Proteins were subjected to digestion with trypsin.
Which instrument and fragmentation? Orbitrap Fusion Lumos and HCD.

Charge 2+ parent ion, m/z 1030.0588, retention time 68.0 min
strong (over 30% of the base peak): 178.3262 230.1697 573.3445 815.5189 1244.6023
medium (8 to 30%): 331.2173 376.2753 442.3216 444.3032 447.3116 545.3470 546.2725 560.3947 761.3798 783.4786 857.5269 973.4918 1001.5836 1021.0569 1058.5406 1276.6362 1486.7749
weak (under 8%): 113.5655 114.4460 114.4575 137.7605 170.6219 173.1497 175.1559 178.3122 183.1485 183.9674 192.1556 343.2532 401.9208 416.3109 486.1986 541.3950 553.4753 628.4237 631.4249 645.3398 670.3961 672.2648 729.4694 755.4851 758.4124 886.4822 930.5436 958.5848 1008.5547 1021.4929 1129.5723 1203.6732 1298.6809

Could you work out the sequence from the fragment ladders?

Precursor neutral mass is 2058.103 Da (m/z 1030.0588, charge state 2+).

From a start of water plus a proton (19.018), the y ions read from the C-terminal end:
y1 376.2753: +357.2575 = K(+229.16)
y2 447.3116: +71.0363 = A
y3 560.3947: +113.0831 = L/I
y? 815.5189: +255.1242 = a gap, not read here
y? 930.5436: +115.0247 = D
y? 1001.5836: +71.0400 = A
y? 1276.6362: +275.0526 = a gap that fits C(+57.02) + D (order open)
y? 1486.7749: +210.1387 = a gap that fits L/I + P (order open)
End of the y ladder to MH+: 572.34 = a gap, not read here

The b ladder begins at 1.007 (a proton) and is read from the N-terminus:
b1 331.2173: +330.2100 = T with the terminal +229.16
b2 444.3032: +113.0859 = L/I
b3 573.3445: +129.0413 = E
b4 670.3961: +97.0516 = P
b5 783.4786: +113.0825 = L/I
b7 1058.5406: +275.0620 = a gap that fits C(+57.02) + D (order open)
b8 1129.5723: +71.0317 = A
b9 1244.6023: +115.0300 = D

So far the sequence reads (+229.16)-TLEPL(275.0620 Da)AD(255.1242 Da)LAK(+229.16), with masses in place of the unread parts. L stands for leucine or isoleucine, which have the same mass.

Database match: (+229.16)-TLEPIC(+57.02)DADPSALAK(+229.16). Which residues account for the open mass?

- C(+57.02)D: calculated 275.058, observed 275.0620
- PSA: calculated 255.122, observed 255.1242
Total: 2058.107 Da calculated, 2058.103 Da from the precursor.

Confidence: high
Ions assigned:
- 230.1697: intact tag
- 331.2173: b(1)
- 376.2753: y(1)
- 416.3109: a(2)
- 444.3032: b(2)
- 447.3116: y(2)
- 486.1986: internal PIC(+57.02)D
- 545.3470: a(3)
- 560.3947: y(3)
- 573.3445: b(3)
- 670.3961: b(4)
- 672.2648: internal PIC(+57.02)DAD
- 755.4851: a(5)
- 783.4786: b(5)
- 815.5189: y(6)
- 930.5436: y(7)
- 1001.5836: y(8)
- 1021.0569: p-H2O^2
- 1058.5406: b(7)
- 1129.5723: b(8)
- 1244.6023: b(9)
- 1276.6362: y(10)
- 1486.7749: y(12)